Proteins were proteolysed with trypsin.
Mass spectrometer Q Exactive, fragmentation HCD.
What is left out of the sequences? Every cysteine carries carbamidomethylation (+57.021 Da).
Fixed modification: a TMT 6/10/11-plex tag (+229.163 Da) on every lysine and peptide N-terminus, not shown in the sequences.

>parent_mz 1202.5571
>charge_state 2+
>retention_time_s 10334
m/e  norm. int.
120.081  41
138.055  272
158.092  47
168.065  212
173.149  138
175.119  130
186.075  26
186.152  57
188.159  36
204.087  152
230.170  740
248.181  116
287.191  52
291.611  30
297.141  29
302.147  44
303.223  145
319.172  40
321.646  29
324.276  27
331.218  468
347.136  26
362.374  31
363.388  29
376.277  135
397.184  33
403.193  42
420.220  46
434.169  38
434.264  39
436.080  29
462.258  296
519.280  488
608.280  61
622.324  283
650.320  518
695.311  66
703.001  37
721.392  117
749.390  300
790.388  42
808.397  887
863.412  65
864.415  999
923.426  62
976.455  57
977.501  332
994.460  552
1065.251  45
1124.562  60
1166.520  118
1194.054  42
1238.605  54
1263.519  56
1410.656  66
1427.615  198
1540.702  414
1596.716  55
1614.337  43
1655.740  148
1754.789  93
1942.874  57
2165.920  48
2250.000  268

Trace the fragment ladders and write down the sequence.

The precursor at m/z 1202.5571, charge 2+, has a neutral mass of 2403.100 Da.

y series, read from the C-terminus, starting from water plus a proton (19.018):
y1 175.119: +156.101 = R
y3 319.172: +144.053 = a gap that fits G + S (order open)
y4 420.220: +101.048 = T
y6 608.280: +188.060 = a gap that fits G + M, or S + T (order open)
y7 695.311: +87.031 = S
y8 808.397: +113.086 = L/I
y9 923.426: +115.029 = D
y10 994.460: +71.034 = A
y12 1166.520: +172.060 = a gap that fits D + G (order open)
y14 1427.615: +261.095 = a gap that fits C(+57.02) + T, or F + N, or M(+15.99) + N (order open)
y15 1540.702: +113.087 = L/I
y16 1655.740: +115.038 = D
y17 1754.789: +99.049 = V
MH+ exceeds the last y ion by 649.32, corresponding to an unassigned stretch

With a proton (1.007) as the starting point, the b ladder from the N-terminus reads:
b1 331.218: +330.211 = T with the terminal +229.16
b2 462.258: +131.040 = M
b3 519.280: +57.022 = G
b4 650.320: +131.040 = M
b5 749.390: +99.070 = V
b6 864.415: +115.025 = D
b7 977.501: +113.086 = L/I
b8 1124.562: +147.061 = F
b9 1238.605: +114.043 = N
b11 1410.656: +172.051 = a gap that fits D + G (order open)
b ion 1596.716: +186.060 = a gap that fits W, or A + D, or E + G (order open)

The steps fix TMGMVDLFN(172.051 Da)ADLS(188.060 Da)T(144.053 Da)R, where a mass stands for residues that they leave open. Leu and Ile weigh the same, so both are written L.

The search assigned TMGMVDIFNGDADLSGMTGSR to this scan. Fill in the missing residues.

172.051 = GD (calculated 172.048)
188.060 = GM (calculated 188.062)
144.053 = GS (calculated 144.053)
Its calculated mass is 2403.107 Da, and the precursor gives 2403.100.

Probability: 0.99
Annotation:
m/z 120.081: immonium F
m/z 158.092: y(1)-NH3
m/z 175.119: y(1)
m/z 230.170: whole tag
m/z 302.147: y(3)-NH3
m/z 303.223: a(1)
m/z 319.172: y(3)
m/z 331.218: b(1)
m/z 347.136: int(GMTG)
m/z 403.193: y(4)-NH3
m/z 420.220: y(4)
m/z 434.169: int(FNGD)
m/z 434.264: a(2)
m/z 462.258: b(2)
m/z 519.280: b(3)
m/z 608.280: y(6)
m/z 622.324: a(4)
m/z 650.320: b(4)
m/z 695.311: y(7)
m/z 721.392: a(5)
m/z 749.390: b(5)
m/z 790.388: y(8)-H2O
m/z 808.397: y(8)
m/z 864.415: b(6)
m/z 923.426: y(9)
m/z 976.455: y(10)-H2O
m/z 977.501: b(7)
m/z 994.460: y(10)
m/z 1124.562: b(8)
m/z 1166.520: y(12)
m/z 1194.054: precursor-NH3^2
m/z 1238.605: b(9)
m/z 1263.519: y(13)-NH3
m/z 1410.656: b(11)
m/z 1427.615: y(14)
m/z 1540.702: y(15)
m/z 1596.716: b(13)
m/z 1655.740: y(16)
m/z 1754.789: y(17)
m/z 1942.874: y(19)